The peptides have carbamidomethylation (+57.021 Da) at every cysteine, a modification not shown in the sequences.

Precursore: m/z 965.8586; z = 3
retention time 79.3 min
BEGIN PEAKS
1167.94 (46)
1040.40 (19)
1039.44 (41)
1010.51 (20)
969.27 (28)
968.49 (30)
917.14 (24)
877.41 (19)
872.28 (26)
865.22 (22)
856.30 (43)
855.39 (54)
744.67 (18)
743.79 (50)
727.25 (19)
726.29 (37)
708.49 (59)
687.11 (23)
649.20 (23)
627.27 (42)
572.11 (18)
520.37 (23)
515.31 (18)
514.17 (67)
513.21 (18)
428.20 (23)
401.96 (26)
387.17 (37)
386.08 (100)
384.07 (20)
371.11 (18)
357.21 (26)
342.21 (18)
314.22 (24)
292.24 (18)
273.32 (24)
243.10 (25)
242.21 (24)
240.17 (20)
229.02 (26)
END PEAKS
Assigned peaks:
| m/z | ion |
|---|---|
| 314.22 | y6^2 |
| 386.08 | y4 |
| 387.17 | y4 iso1 |
| 428.20 | y8^2 |
| 513.21 | b5 |
| 514.17 | y5 |
| 515.31 | y5 iso1 |
| 520.37 | y10^2 |
| 627.27 | y6 |
| 708.49 | b12^2 |
| 726.29 | y7 |
| 727.25 | y7 iso1 |
| 743.79 | b13^2 |
| 855.39 | y8 |
| 865.22 | b15^2 |
| 968.49 | y9 |
| 1010.51 | b9 |
| 1039.44 | y10 |
| 1040.40 | y10 iso1 |
Peptide candidates: {"IAVNDELRVFEEALEQAIEVLKPGGR": "99%"}
Elemental formula: C128H211N35O41 | Calculated mass: 2894.5502 Da | Precursor error: +1.3 ppm | Bond coverage: 12 of 25 | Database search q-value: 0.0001 | Source protein: Ribosomal RNA small subunit methyltransferase H (rsmH, Q07876) | Residues: 211-236 | Protein's organism: Bacillus subtilis | Neutral mass: 2894.554 Da

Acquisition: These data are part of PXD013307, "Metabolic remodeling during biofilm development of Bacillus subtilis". This one is from Bacillus subtilis subsp. subtilis NCIB 3610 = ATCC 6051 = DSM 10. Sample conditions: strain: NCIB 3610; material: pellicle biofilm cells; time: 28 h. Digestion protease: trypsin. These are HCD spectra. The fragment scans are low resolution (about ±0.5 m/z).